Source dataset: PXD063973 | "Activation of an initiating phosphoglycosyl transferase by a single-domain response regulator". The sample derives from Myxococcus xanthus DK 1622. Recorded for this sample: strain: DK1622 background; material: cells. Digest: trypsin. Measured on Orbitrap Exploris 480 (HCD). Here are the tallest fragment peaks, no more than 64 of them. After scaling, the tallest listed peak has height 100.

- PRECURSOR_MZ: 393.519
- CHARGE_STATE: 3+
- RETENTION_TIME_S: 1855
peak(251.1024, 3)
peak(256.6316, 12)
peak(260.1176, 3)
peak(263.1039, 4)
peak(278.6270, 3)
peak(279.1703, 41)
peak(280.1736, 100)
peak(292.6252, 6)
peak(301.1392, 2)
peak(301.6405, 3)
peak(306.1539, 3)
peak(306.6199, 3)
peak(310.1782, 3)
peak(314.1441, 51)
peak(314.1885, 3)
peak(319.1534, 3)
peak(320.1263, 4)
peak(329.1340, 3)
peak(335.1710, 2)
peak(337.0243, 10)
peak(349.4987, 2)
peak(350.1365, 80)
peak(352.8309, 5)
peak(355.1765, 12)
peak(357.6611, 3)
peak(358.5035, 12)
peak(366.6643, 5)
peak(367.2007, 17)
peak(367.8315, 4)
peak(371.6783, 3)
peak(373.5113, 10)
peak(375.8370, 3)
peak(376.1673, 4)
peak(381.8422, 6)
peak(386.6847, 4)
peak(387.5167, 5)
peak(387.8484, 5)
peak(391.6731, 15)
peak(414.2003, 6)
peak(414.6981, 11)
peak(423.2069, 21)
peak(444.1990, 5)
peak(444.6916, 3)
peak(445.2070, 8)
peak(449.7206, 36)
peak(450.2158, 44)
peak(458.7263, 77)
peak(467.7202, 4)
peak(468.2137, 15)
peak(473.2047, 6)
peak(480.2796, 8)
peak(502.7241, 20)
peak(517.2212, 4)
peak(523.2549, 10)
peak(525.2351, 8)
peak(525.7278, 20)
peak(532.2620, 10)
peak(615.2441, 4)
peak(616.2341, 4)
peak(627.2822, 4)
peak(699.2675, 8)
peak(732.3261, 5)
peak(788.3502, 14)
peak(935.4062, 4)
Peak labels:
  263.1039 b2
  306.1539 y8 3+
  310.1782 y2
  355.1765 y9 3+
  357.6611 y6-H2O 2+
  366.6643 y6 2+
  367.2007 y3
  387.5167 prec-H2O 3+
  387.8484 prec-NH3 3+
  414.2003 y7-H2O 2+
  414.6981 y7-NH3 2+
  423.2069 y7 2+
  449.7206 y8-H2O 2+
  450.2158 y8-NH3 2+
  458.7263 y8 2+
  480.2796 y4
  523.2549 y9-H2O 2+
  532.2620 y9 2+
  615.2441 y5-H2O
  616.2341 y5-NH3
  699.2675 b6
  732.3261 y6
Peptide: DFAIVDIGYK with a calcium ion in place of two protons (+37.947 Da); the site is not settled, probability 0.90
Protein match: Small ribosomal subunit protein bS1 (rpsA, Q1D5U8)
Protein's organism: Myxococcus xanthus
Measured neutral mass: 1177.535 Da